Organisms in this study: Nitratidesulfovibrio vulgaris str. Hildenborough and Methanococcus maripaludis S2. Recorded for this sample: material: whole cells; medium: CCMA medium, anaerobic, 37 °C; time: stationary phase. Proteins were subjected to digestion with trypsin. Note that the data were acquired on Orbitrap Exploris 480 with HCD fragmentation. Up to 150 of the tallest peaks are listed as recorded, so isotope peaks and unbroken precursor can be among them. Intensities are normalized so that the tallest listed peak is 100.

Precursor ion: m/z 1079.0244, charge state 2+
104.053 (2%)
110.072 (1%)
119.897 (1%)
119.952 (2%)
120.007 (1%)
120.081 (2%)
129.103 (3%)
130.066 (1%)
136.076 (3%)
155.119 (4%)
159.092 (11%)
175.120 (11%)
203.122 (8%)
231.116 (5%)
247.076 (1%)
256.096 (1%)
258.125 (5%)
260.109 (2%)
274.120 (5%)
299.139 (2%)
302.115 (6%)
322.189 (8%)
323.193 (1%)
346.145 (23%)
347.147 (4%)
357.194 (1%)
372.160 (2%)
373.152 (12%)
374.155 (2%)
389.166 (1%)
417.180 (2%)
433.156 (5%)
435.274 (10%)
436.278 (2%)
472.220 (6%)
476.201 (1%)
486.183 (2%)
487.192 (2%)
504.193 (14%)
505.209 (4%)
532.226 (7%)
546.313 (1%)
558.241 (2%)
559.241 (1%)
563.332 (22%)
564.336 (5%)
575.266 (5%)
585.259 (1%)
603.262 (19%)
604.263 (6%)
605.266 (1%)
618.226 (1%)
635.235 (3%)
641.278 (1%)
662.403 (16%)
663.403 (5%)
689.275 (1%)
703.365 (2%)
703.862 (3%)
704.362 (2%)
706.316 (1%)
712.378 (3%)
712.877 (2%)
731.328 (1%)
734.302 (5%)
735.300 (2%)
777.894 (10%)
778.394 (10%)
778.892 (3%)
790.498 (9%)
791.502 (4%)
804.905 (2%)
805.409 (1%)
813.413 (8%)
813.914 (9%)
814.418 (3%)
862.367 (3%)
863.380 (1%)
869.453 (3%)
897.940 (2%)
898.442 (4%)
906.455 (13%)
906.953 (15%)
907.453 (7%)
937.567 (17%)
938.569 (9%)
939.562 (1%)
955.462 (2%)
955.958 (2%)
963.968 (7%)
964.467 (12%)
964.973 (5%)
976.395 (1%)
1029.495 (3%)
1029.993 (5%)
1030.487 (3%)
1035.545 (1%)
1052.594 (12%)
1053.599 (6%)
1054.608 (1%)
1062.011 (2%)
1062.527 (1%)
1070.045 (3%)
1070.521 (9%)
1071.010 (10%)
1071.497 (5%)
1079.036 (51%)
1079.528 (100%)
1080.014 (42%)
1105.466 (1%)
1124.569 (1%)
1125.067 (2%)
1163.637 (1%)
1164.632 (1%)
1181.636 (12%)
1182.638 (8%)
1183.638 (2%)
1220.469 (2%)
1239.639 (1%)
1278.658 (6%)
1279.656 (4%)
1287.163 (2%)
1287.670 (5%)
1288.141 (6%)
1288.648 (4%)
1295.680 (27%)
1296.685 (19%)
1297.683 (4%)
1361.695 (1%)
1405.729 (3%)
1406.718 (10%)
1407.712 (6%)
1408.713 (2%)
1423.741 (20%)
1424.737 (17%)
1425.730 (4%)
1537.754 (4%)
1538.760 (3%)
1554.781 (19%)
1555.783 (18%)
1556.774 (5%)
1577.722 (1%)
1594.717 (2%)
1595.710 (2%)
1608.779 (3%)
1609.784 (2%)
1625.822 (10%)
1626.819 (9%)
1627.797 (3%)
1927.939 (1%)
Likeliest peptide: VMDWAMQNEDFKVQLFR - near certain
Chemical formula: C97H145N25O27S2
Calculated mass: 2156.0183 Da
Matched intensity: 67%
Bond coverage: 16 of 16
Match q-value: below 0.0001
Source protein: L-glutamate gamma-semialdehyde dehydrogenase (putA, Q725V6)
Location: 38-54
Residues the ladder does not order: none
Peak identities: 175.120 y1 | 322.189 y2 | 435.274 y3 | 563.332 y4 | 662.403 y5 | 790.498 y6 | 937.567 y7 | 1052.594 y8 | 1181.636 y9 | 1295.680 y10 | 1423.741 y11 | 712.378 y11++ | 1554.781 y12 | 777.894 y12++ | 1625.822 y13 | 813.413 y13++ | 906.455 y14++ | 963.968 y15++ | 1029.495 y16++ | 231.116 b2 | 346.145 b3 | 532.226 b4 | 603.262 b5 | 734.302 b6 | 862.367 b7 | 1220.469 b10 | 1594.717 b13 | 1163.637 y9-H2O | 1278.658 y10-NH3 | 1405.729 y11-H2O | 1406.718 y11-NH3 | 703.365 y11-H2O++ | 703.862 y11-NH3++ | 1537.754 y12-NH3 | 1608.779 y13-NH3 | 804.905 y13-NH3++ | 897.940 y14-NH3++ | 955.462 y15-NH3++ | 203.122 a2 | 575.266 a5 | 247.076 int(MD) | 258.125 int(WA) | 260.109 int(MQ) | 274.120 int(DW-CO) | 302.115 int(DW) | 373.152 int(DWA) | 389.166 int(WAM) | 433.156 int(MDW) | 504.193 int(MDWA) | 104.053 immonium M | 120.081 immonium F | 159.092 immonium W | 323.193 y2 M+1 | 347.147 b3 M+1 | 374.155 int(DWA) M+1 | 436.278 y3 M+1 | 564.336 y4 M+1 | 604.263 b5 M+1 | 605.266 b5 M+2 | 663.403 y5 M+1 | 704.362 y11-NH3++ M+1 | 712.877 y11++ M+1 | 735.300 b6 M+1 | 778.394 y12++ M+1 | 778.892 y12++ M+2 | 791.502 y6 M+1 | 805.409 y13-NH3++ M+1 | 813.914 y13++ M+1 | 814.418 y13++ M+2 | 898.442 y14-NH3++ M+1 | 906.953 y14++ M+1 | 907.453 y14++ M+2 | 938.569 y7 M+1 | 955.958 y15-NH3++ M+1 | 964.467 y15++ M+1 | 964.973 y15++ M+2 | 1029.993 y16++ M+1 | 1030.487 y16++ M+2 | 1053.599 y8 M+1 | 1054.608 y8 M+2 | 1164.632 y9-H2O M+1 | 1182.638 y9 M+1 | 1183.638 y9 M+2 | 1279.656 y10-NH3 M+1 | 1296.685 y10 M+1 | 1297.683 y10 M+2 | 1407.712 y11-NH3 M+1 | 1408.713 y11-NH3 M+2 | 1424.737 y11 M+1 | 1425.730 y11 M+2 | 1538.760 y12-NH3 M+1 | 1555.783 y12 M+1 | 1556.774 y12 M+2 | 1595.710 b13 M+1 | 1609.784 y13-NH3 M+1 | 1626.819 y13 M+1